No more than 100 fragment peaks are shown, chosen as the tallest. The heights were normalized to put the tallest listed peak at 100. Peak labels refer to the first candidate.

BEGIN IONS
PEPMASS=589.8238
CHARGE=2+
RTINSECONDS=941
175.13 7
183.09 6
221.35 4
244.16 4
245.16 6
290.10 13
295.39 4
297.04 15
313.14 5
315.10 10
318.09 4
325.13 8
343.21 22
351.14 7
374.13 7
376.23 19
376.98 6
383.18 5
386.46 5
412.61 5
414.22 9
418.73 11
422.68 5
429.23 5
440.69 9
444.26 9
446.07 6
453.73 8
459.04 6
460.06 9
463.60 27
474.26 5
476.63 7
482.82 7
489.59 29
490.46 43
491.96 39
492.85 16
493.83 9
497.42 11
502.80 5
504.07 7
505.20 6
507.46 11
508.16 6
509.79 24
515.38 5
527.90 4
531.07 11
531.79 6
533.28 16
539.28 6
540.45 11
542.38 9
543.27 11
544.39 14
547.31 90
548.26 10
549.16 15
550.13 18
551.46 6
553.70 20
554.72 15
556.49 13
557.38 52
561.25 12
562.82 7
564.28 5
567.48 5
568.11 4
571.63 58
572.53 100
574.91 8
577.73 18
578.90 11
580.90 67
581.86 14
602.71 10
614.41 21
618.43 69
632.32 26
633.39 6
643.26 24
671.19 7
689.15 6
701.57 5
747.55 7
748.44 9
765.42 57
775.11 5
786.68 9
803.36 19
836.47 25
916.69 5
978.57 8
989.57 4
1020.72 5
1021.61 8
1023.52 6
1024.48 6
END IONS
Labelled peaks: 183.09 [b2-H2O]; 244.16 [a3]; 325.13 [b4-H2O]; 343.21 [b4]; 376.23 [y1]; 383.18 [y5²⁺]; 414.22 [b5]; 418.73 [y6²⁺]; 490.46 [y2]; 533.28 [a6]; 540.45 [y9²⁺]; 543.27 [b6-H2O]; 547.31 [y3]; 548.26 [y3 M+1]; 561.25 [b6]; 580.90 [precursor-H2O²⁺]; 614.41 [b7-H2O]; 618.43 [y4]; 632.32 [b7]; 633.39 [b7 M+1]; 748.44 [y5-NH3]; 765.42 [y5]; 803.36 [b9]; 836.47 [y6]; 978.57 [y8]
Candidates, best first:
1) VTAAAM[Oxidation]AGNK[TMT6plex] (very strong)
Modifications: oxidation on M6 and a TMT 6/10/11-plex tag on K10; Elemental formula: C46[13C]4H88N13[15N]O16S; Explained intensity: 39%; Cleavages seen: 8 of 9; Source protein: Nucleoprotein TPR (TPR, P12270); Protein's organism: Homo sapiens

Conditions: The sample derives from Homo sapiens. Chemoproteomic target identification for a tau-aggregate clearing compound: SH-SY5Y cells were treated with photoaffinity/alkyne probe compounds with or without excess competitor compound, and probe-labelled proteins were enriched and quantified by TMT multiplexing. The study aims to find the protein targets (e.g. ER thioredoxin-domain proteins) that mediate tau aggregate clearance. The sample: strain: SH-SY5Y; material: cell lysate; extract: streptavidin enrichment of probe-labelled proteins. The enzyme used for digestion was trypsin. Run on Orbitrap Fusion Lumos, fragmented with CID. Fragment m/z values are accurate only to about 0.5.